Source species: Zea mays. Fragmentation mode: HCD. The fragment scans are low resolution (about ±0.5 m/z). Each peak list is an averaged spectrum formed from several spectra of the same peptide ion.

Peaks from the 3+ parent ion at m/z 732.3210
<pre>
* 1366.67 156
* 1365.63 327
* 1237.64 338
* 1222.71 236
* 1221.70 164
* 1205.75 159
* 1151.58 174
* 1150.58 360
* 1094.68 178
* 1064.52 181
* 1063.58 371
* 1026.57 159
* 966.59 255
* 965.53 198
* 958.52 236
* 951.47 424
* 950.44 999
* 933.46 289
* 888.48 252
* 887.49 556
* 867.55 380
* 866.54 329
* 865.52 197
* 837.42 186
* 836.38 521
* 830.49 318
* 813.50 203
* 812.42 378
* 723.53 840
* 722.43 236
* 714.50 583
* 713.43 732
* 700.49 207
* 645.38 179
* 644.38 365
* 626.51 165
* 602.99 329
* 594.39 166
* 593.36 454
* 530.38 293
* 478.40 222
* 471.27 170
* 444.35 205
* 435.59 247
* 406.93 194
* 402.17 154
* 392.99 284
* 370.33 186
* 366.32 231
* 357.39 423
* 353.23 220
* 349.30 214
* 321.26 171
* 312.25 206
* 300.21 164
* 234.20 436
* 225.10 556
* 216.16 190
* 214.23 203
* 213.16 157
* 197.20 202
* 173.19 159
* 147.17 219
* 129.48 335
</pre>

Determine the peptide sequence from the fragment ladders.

The precursor sits at m/z 732.3210 with charge 3+, so the neutral mass is 2193.941 Da.

The y series is read from the C-terminus and starts from water plus a proton (19.018):
y1 147.17: +128.15 = K/Q
y2 234.20: +87.03 = S
y3 349.30: +115.10 = D
y4 478.40: +129.10 = E
y5 593.36: +114.96 = D
y6 722.43: +129.07 = E
y7 836.38: +113.95 = N
y8 950.44: +114.06 = N
y9 1063.58: +113.14 = L/I
y10 1150.58: +87.00 = S
y11 1237.64: +87.06 = S
y ion 1365.63: +127.99 = maybe K/Q, or A + G; order not shown
The whole peptide (MH+) lies 829.32 above the last y ion, matching residues not identified by this step

The b series goes from the N-terminus, and its starting value is a proton (1.007):
b2 225.10: +224.09 = maybe H + S; order not shown
b3 312.25: +87.15 = S
b5 530.38: +218.13 = maybe A + F, or A + M(+15.99), or C + D, or M + S; order not shown
b6 644.38: +114.00 = N
b ion 830.49: +186.11 = maybe W, or A + D, or E + G, or S + V; order not shown
b ion 887.49: +57.00 = G
b ion 958.52: +71.03 = A

What the steps support is [224.09]S[218.13]N[186.11]GASSLNNEDEDS(K/Q); they leave the rest open. Mass does not tell L from I, so L stands for either.

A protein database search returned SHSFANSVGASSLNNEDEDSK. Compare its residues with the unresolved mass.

- SH: calculated 224.091, observed 224.09
- FA: calculated 218.106, observed 218.13
- SV: calculated 186.100, observed 186.11
The peptide's calculated mass is 2193.941 Da.

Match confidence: 99%
Fragment assignments: y1 +K = 147.17; y2 +S = 234.20; y3 +D = 349.30; y4 +E = 478.40; y5 +D = 593.36; y6 +E = 722.43; y7 +N = 836.38; y8 +N = 950.44; y9 +L = 1063.58; y10 +S = 1150.58; y11 +S = 1237.64; y13 +GA = 1365.63; b2 +SH = 225.10; b3 +S = 312.25; b5 +FA = 530.38; b6 +N = 644.38; b7^2 +S = 366.32; b8 +V = 830.49; b9 +G = 887.49; b9^2 = 444.35; b10 +A = 958.52; y2-18 = 216.16; b7-18 = 713.43; b8-18 = 812.42; a2 = 197.20; y8-17 or y18-18^2 = 933.46; y5 M+1 = 594.39; b6 M+1 = 645.38; b8-18 M+1 = 813.50; y7 M+1 = 837.42; b9 M+1 = 888.48; y8 M+1 = 951.47; y9 M+1 = 1064.52; y10 M+1 = 1151.58; y13 M+1 = 1366.67